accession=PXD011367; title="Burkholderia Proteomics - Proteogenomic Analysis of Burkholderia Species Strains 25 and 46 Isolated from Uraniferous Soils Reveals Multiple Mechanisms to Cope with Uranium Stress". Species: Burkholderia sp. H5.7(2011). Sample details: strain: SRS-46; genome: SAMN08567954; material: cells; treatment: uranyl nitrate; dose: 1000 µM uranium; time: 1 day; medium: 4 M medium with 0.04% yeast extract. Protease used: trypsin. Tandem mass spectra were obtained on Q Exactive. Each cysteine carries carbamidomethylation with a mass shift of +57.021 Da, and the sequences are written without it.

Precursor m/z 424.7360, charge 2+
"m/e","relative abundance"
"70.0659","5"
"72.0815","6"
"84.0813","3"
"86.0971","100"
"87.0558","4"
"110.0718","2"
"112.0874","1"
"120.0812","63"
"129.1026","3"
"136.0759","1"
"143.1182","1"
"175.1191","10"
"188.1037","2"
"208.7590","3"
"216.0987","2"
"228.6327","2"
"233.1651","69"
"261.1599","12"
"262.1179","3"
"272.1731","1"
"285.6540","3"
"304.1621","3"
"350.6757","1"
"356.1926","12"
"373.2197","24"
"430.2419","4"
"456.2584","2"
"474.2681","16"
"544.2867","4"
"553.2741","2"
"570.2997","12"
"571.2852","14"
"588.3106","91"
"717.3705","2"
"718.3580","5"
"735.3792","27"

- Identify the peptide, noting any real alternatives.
  1. LFNTPTR: confident, 99%

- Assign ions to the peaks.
  86.0971 is Imm-L/I; 588.3106 is y5; 233.1651 is a2; 120.0812 is Imm-F; 735.3792 is y6; 373.2197 is y3; 474.2681 is y4; 571.2852 is y5-NH3; 570.2997 is y5-H2O; 261.1599 is b2; 356.1926 is y3-NH3; 175.1191 is y1; 70.0659 is Imm-P; 718.3580 is y6-NH3; 87.0558 is Imm-N; 262.1179 is int FN; 285.6540 is y5-H2O^2+; 228.6327 is y4-H2O^2+; 216.0987 is int NT; 717.3705 is y6-H2O; 188.1037 is int NT-CO; 456.2584 is y4-H2O; 112.0874 is Imm-R-NH3

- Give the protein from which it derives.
  Lysine-arginine-ornithine-binding periplasmic family protein (DM43_2267, A0AA88YXZ9, Burkholderia cepacia), residues 109 to 115; it is shared, with other genes numbering 34.

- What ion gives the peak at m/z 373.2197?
  The ion y3 gives the peak at m/z 373.2197; it corresponds to the last 3 residues (PTR), charge 1+.